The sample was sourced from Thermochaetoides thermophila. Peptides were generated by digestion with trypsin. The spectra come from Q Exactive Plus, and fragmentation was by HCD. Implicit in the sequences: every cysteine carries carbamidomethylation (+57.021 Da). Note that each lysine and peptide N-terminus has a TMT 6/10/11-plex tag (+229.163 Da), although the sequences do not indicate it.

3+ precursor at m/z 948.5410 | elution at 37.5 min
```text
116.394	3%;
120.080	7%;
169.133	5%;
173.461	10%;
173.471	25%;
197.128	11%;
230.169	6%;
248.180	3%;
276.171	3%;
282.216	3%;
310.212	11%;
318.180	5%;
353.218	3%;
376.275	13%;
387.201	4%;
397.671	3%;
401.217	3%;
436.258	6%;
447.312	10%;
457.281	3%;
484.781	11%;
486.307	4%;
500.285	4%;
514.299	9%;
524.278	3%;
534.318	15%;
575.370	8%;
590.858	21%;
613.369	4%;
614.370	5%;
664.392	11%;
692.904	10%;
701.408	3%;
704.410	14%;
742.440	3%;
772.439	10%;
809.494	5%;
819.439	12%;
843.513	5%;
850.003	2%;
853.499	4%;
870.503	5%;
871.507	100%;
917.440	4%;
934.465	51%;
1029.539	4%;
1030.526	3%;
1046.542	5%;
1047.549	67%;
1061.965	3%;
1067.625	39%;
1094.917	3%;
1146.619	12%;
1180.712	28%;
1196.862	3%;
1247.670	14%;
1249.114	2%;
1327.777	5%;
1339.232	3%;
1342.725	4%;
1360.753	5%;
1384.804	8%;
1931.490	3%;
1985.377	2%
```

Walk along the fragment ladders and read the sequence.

The precursor m/z of 948.5410 at charge 3+ translates to a neutral mass of 2842.601 Da.

y series, read from the C-terminus, starting from water plus a proton (19.018):
y1 376.275: +357.257 = K(+229.16)
y2 447.312: +71.037 = A
y3 575.370: +128.058 = Q
y4 704.410: +129.040 = E
y5 819.439: +115.029 = D
y6 934.465: +115.026 = a mass that would fit D
y7 1047.549: +113.084 = L/I
y8 1146.619: +99.070 = V
y9 1247.670: +101.051 = T
y10 1360.753: +113.083 = L/I
Subtracting the last y ion from MH+: 1482.86 = a gap that this step does not resolve

Here is the b series, read from the N-terminus and starting from a proton (1.007):
b(n) 614.370: +613.363 = a gap that this step does not resolve
b(n) 772.439: +158.069 = tentatively A + S, or G + T, order unknown
b(n) 871.507: +99.068 = V
b(n) 1067.625: +196.118 = tentatively P + V, order unknown
b(n) 1180.712: +113.087 = L/I
b(n) 1327.777: +147.065 = F
b(n) 1384.804: +57.027 = G

b 1384.804 plus y 1360.753 differs from the neutral mass plus two protons by 99.06 = V

From these steps alone: (613.363 Da)(158.069 Da)V(196.118 Da)LFGVLTVL(115.026 Da)DEQAK. Mass does not tell L from I, so L stands for either.

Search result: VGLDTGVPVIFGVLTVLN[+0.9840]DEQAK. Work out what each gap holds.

Gap 613.363 -> [+229.1629]-VGLD (613.364)
Gap 158.069 -> TG (158.069)
Gap 196.118 -> PV (196.121)
Gap 115.026 -> N[+0.9840] (115.027)
Calculated mass 2842.610 Da; observed 2842.601 Da.

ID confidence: very high
Matched peaks: 120.08: Imm-F; 169.13: VP-CO internal; 197.13: VP internal; 230.17: whole tag; 310.21: PVI internal; 318.18: IFG internal; 353.22: GVPV internal; 376.28: y1; 401.22: y5-H2O++; 447.31: y2; 457.28: PVIF internal; 514.30: PVIFG internal; 524.28: y7++; 575.37: y3; 613.37: PVIFGV internal; 614.37: b4; 704.41: y4; 772.44: b6; 819.44: y5; 843.51: a7; 853.50: b7-H2O; 871.51: b7; 917.44: y6-NH3; 934.47: y6; 1029.54: y7-H2O; 1030.53: y7-NH3; 1047.55: y7; 1067.63: b9; 1146.62: y8; 1180.71: b10; 1247.67: y9; 1327.78: b11; 1360.75: y10; 1384.80: b12